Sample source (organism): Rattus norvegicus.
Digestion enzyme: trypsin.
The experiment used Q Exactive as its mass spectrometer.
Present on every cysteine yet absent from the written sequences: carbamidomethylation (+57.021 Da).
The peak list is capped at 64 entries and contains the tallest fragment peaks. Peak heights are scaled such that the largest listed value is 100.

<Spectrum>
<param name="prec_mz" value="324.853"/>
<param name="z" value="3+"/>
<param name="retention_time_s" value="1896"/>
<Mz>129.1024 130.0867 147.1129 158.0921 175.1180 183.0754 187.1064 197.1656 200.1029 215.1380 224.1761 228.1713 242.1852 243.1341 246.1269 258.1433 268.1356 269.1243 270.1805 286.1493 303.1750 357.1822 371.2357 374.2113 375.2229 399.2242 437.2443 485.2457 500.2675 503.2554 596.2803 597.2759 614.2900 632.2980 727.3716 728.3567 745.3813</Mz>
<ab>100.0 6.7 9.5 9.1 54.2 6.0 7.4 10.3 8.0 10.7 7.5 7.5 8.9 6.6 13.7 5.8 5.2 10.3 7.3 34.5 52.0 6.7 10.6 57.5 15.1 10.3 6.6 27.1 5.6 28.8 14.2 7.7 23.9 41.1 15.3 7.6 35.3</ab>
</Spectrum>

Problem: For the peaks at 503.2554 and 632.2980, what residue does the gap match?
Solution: They sit 129.0426 apart, and that matches glutamate (E) (residue mass 129.0426).

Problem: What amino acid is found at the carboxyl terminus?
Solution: R, that is, arginine.

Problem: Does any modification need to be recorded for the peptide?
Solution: The answer is no.

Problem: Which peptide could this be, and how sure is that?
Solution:
1. VKLEEAQR (99%)

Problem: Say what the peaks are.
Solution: y1-NH3 158.0921 | y1 175.1180 | AQ internal 200.1029 | LE-CO internal 215.1380 | b2 228.1713 | KL internal 242.1852 | LE internal 243.1341 | y2-NH3 286.1493 | y2 303.1750 | y3-NH3 357.1822 | y3 374.2113 | y7²⁺ 437.2443 | y4-H2O 485.2457 | KLEE internal 500.2675 | y4 503.2554 | y5-H2O 614.2900 | y5 632.2980 | y6-H2O 727.3716 | y6-NH3 728.3567 | y6 745.3813